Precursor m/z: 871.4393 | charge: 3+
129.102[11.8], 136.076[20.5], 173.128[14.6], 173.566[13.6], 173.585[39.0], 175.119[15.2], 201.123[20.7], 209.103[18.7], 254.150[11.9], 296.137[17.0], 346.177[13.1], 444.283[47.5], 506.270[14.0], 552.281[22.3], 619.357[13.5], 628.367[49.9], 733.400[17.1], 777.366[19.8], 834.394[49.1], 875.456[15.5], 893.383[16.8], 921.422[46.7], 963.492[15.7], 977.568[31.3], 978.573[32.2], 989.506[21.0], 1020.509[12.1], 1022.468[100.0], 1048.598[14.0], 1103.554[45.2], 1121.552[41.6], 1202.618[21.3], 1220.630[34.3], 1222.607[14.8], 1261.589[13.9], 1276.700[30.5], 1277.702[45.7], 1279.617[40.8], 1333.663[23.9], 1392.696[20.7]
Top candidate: AHSPILNTEGTVIGTVTSGC(+45.99)PSPSLK
Estimated confidence: secure
Modified residues: methylthio (MMTS) blocking on C20
Chemical formula: C111H186N30O38S2
Error: -1.0 ppm
Intensity explained: 66%
Cleavages seen: 16 of 25
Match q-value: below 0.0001
Protein match: Aminomethyltransferase, mitochondrial (Amt, Q8CFA2)
Residues: 332-357
Protein's organism: Mus musculus
Observed mass: 2611.296 Da
Order not shown by the fragments: A1-H2, P4-I5, T8-E9, G14-V16, P21-S22, P23-K26
Fragment annotation: {"129.10": "y1-H2O+", "173.13": "int. TV-CO", "201.12": "int. TV", "209.10": "b2+", "296.14": "b3+", "444.28": "y4+", "506.27": "b5+", "552.28": "b11-H2O++", "619.36": "b6+", "628.37": "y6+", "733.40": "b7+", "777.37": "y7+", "834.39": "y8+", "921.42": "y9+", "963.49": "b9+", "1020.51": "b10+", "1022.47": "y10+", "1103.55": "b11-H2O+", "1121.55": "b11+", "1202.62": "y24++", "1220.63": "b12+", "1261.59": "y13-H2O+", "1279.62": "y13+", "1392.70": "y14+"}

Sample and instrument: Species: Mus musculus. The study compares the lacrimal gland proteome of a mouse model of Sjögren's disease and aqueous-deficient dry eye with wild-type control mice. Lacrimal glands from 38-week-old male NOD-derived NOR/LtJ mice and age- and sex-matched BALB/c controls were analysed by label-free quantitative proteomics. Conditions of this sample: material: lacrimal gland; strain: BALB/c; health: healthy control; time: 38 weeks of age; extract: urea lysate, S-Trap tryptic digest. Protein digestion was performed with trypsin. Fragment spectra were generated by HCD and measured on Orbitrap Fusion ETD.